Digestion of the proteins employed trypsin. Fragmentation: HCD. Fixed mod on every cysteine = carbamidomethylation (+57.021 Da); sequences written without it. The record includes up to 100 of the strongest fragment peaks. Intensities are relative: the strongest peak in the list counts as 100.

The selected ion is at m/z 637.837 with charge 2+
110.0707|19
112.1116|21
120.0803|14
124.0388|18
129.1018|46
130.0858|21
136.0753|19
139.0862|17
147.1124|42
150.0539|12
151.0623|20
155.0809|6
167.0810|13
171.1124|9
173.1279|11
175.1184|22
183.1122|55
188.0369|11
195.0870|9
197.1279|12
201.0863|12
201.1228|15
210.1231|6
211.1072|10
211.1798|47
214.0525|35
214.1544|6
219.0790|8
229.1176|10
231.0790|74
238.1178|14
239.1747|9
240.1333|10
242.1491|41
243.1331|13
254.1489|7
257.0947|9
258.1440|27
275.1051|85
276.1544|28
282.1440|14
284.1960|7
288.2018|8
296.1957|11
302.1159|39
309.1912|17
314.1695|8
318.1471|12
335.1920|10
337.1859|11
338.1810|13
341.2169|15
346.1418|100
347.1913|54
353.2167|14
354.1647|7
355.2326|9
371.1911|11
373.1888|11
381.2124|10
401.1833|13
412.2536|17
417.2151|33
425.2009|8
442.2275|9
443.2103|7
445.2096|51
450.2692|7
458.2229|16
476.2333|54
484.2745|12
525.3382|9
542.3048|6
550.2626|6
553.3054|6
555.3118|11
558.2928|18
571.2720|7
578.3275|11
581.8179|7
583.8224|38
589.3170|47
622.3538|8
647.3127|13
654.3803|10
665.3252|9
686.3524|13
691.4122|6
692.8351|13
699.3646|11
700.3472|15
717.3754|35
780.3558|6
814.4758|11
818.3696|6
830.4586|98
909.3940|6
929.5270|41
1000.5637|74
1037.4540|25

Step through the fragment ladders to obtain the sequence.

The neutral mass is 1273.659 Da for the 2+ precursor at m/z 637.837.

y ladder (C-terminus first), start = water + proton (19.018):
y1 147.1124: +128.0946 = K
y2 276.1544: +129.0420 = E
y3 347.1913: +71.0369 = A
y4 476.2333: +129.0420 = E
y5 589.3170: +113.0837 = L/I
y6 717.3754: +128.0584 = Q
y7 830.4586: +113.0832 = L/I
y8 929.5270: +99.0684 = V
y9 1000.5637: +71.0367 = A
From the last y ion to the intact peptide (MH+): 274.10 = maybe H + H

b ladder (N-terminus first), start = proton (1.007):
b(n) 275.1051: +274.0978 = an unread stretch
b(n) 346.1418: +71.0367 = A
b(n) 445.2096: +99.0678 = V
b(n) 558.2928: +113.0832 = L/I
b(n) 686.3524: +128.0596 = Q

These singly charged ions give only part of the sequence: <gap 274.0978>AVLQLEAEK. L = Leu or Ile.

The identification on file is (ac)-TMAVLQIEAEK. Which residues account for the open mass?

274.0978 Da is (ac)-TM, whose residues add up to 274.099.
Whole peptide: calculated 1273.659 Da, measured 1273.659.

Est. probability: 0.99
Peaks accounted for: 129.1018 y1-H2O, 130.0858 y1-NH3, 147.1124 y1, 171.1124 int. AV, 201.0863 int. EA, 214.1544 int. LQ-CO, 242.1491 int. LQ, 243.1331 int. IE, 257.0947 b2-H2O, 258.1440 y2-H2O, 275.1051 b2, 276.1544 y2, 284.1960 int. AVL, 314.1695 int. IEA, 318.1471 a3, 341.2169 int. VLQ, 346.1418 b3, 347.1913 y3, 355.2326 int. LQI, 371.1911 int. QIE, 412.2536 int. AVLQ, 417.2151 a4, 442.2275 int. QIEA, 443.2103 int. IEAE, 445.2096 b4, 458.2229 y4-H2O, 476.2333 y4, 484.2745 int. LQIE, 558.2928 b5, 589.3170 y5, 686.3524 b6, 699.3646 y6-H2O, 700.3472 y6-NH3, 717.3754 y6, 830.4586 y7, 929.5270 y8, 1000.5637 y9